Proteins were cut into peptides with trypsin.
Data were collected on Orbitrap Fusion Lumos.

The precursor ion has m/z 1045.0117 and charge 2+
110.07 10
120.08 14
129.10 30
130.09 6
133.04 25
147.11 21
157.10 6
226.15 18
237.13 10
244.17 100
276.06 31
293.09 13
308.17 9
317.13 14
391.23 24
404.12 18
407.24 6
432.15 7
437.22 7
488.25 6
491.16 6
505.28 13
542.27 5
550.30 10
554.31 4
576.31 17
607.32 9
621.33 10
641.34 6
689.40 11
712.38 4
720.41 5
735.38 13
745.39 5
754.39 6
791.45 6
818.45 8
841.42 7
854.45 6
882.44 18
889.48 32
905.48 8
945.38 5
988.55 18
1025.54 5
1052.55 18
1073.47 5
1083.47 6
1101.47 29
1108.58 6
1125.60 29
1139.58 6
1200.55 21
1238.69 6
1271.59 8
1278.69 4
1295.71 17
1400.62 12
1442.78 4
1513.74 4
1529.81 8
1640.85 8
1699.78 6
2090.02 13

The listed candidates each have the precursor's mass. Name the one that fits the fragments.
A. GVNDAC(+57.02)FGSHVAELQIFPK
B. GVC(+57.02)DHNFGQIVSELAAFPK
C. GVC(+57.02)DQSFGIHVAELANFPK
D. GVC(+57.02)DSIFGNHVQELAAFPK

C, peptide GVC(+57.02)DQSFGIHVAELANFPK.

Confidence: near certain
Fragment assignments:
y2: 244.17
y8: 889.48
internal C(+57.02)D: 276.06
a2: 129.10
b10: 1101.47
y10: 1125.60
imm C(cam): 133.04
y3: 391.23
y1: 147.11
b11: 1200.55
y2-H2O: 226.15
y9: 988.55
internal C(+57.02)DQ: 404.12
y12: 1295.71
y5: 576.31
imm F: 120.08
b3: 317.13
y4: 505.28
b13: 1400.62
y6: 689.40
imm H: 110.07
internal HV: 237.13
internal GIH: 308.17
b12: 1271.59
y7: 818.45
y15-NH3: 1640.85
y14: 1529.81
internal HVAE: 437.22
b4: 432.15
internal GIHV: 407.24
y1-NH3: 130.09
y4-NH3: 488.25
internal C(+57.02)DQS: 491.16
y11: 1238.69
y10-NH3: 1108.58
b2: 157.10
b10-H2O: 1083.47
y10-H2O 2+: 554.31
y13: 1442.78
y12-NH3: 1278.69